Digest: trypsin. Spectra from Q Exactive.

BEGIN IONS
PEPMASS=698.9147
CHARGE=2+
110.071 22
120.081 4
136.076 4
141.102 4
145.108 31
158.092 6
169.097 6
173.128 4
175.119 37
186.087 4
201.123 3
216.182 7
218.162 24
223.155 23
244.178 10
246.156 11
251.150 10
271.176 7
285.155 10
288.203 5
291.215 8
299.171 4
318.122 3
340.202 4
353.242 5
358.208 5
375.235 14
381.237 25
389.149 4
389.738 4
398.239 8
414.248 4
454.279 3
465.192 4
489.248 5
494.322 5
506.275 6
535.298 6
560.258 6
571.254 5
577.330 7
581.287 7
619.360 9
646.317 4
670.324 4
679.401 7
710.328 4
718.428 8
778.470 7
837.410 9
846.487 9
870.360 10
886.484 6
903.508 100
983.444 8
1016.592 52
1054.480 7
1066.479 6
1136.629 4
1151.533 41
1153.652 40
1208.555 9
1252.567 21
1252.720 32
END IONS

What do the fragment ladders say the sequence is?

Converting the precursor at m/z 698.9147 (2+) to neutral mass gives 1395.815 Da.

y-ion ladder, read starting at the C-terminus, from H2O plus a proton (19.018):
y1 175.119: +156.101 = R
y2 288.203: +113.084 = L/I
y3 375.235: +87.032 = S
y4 506.275: +131.040 = M
y5 619.360: +113.085 = L/I
y6 718.428: +99.068 = V
y7 846.487: +128.059 = Q
y8 903.508: +57.021 = G
y9 1016.592: +113.084 = L/I
y10 1153.652: +137.060 = H
MH+ - last y ion: 243.17 = V with the terminal +144.10

b ions read from the N-terminal end; the starting point is a proton (1.007):
b1 244.178: +243.171 = V with the terminal +144.10
b2 381.237: +137.059 = H
b3 494.322: +113.085 = L/I
b5 679.401: +185.079 = a mass that would fit A + N, or G + Q
b6 778.470: +99.069 = V

The peptide matched here is [iTRAQ4plex]-VHIGQVIMSIR; its mass is calculated as 1395.814 Da. Note that the steps do not separate L from I.

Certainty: confident
Fragment assignments:
| m/z | ion |
|---|---|
| 110.071 | imm H |
| 145.108 | intact tag |
| 158.092 | y1-NH3 |
| 173.128 | SI-CO internal |
| 175.119 | y1 |
| 186.087 | GQ internal |
| 201.123 | SI internal |
| 216.182 | a1 |
| 223.155 | HI-CO internal |
| 244.178 | b1 |
| 251.150 | HI internal |
| 271.176 | y2-NH3 |
| 285.155 | GQV internal |
| 288.203 | y2 |
| 299.171 | IGQ internal |
| 340.202 | b5^2+ |
| 353.242 | a2 |
| 358.208 | y3-NH3 |
| 375.235 | y3 |
| 381.237 | b2 |
| 389.738 | b6^2+ |
| 398.239 | IGQV internal |
| 489.248 | y4-NH3 |
| 494.322 | b3 |
| 506.275 | y4 |
| 577.330 | y10^2+ |
| 619.360 | y5 |
| 679.401 | b5 |
| 718.428 | y6 |
| 778.470 | b6 |
| 846.487 | y7 |
| 886.484 | y8-NH3 |
| 903.508 | y8 |
| 1016.592 | y9 |
| 1136.629 | y10-NH3 |
| 1153.652 | y10 |